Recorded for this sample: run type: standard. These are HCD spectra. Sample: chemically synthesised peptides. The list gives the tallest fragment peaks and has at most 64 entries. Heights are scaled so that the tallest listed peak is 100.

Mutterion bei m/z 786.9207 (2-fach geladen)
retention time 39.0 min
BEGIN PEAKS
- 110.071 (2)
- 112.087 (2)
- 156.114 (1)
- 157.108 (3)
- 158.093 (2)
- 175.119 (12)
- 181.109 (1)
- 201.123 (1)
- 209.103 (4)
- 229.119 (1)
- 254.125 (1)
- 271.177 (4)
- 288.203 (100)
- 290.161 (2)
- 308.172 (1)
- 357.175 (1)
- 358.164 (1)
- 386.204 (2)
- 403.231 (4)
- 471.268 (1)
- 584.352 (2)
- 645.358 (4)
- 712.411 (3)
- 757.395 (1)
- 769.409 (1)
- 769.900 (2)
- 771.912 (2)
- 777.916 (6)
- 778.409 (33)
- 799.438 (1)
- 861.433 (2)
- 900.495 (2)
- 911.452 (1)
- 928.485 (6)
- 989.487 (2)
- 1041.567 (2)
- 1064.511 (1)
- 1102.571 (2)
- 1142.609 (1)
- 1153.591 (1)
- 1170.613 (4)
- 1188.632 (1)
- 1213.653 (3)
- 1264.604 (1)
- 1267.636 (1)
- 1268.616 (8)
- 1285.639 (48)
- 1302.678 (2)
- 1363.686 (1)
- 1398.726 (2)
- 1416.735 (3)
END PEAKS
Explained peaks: 175.119 is y1 +R; 288.203 is y2 +L; 403.231 is y3 +D; 645.358 is y5 +LE; 861.433 is y7 +SE; 989.487 is y8 +Q; 1102.571 is y9 +L; 1416.735 is y12 +NSL; 471.268 is b4; 584.352 is b5 +L; 712.411 is b6 +Q; 799.438 is b7 +S; 928.485 is b8 +E; 1041.567 is b9 +L; 1170.613 is b10 +E; 1285.639 is b11 +D; 1398.726 is b12 +L; 157.108 is y1-H2O; 158.093 is y1-NH3; 271.177 is y2-NH3; 386.204 is y3-NH3; 254.125 is b2-NH3; 911.452 is b8-NH3; 1153.591 is b10-NH3; 1267.636 is b11-H2O; 1268.616 is b11-NH3; 900.495 is a8; 777.916 is precursor-H2O++; 778.409 is precursor-NH3++; 201.123 is int(SL); 229.119 is int(DL); 358.164 is int(LED); 112.087 is immonium R-NH3
Best hit: RNSLLQSELEDLR
Match confidence: high, 99%
Competing matches: nothing close
Modified residues: none | Theoretical neutral mass: 1571.8267 Da | Precursor error: +0.1 ppm | Backbone bonds with an ion: 10 of 12 | Observed mass: 1571.827 Da